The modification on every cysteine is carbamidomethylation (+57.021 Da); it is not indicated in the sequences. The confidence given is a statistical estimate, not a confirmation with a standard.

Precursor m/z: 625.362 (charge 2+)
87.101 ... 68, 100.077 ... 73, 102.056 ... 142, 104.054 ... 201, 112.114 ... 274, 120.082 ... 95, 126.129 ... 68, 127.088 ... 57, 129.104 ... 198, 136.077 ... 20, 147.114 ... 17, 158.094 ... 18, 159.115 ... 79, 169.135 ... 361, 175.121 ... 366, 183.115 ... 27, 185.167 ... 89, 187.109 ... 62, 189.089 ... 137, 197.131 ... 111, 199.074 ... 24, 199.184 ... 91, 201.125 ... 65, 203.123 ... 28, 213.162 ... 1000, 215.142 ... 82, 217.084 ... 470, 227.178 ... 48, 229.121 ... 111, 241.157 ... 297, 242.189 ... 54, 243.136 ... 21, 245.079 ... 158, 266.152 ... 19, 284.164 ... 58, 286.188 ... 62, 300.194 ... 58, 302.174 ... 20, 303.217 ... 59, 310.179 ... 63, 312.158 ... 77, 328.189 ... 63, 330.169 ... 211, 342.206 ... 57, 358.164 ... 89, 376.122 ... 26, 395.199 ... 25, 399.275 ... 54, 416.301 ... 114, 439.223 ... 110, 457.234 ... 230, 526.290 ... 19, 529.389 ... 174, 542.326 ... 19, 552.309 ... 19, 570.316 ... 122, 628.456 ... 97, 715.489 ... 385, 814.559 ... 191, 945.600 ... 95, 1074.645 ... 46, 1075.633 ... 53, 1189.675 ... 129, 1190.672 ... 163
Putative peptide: no peptide assigned
Precursor neutral mass: 1248.709 Da

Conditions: Sample source (organism): Borreliella burgdorferi. Recorded for this sample: strain: B31; time: stationary phase; method: Q Exactive.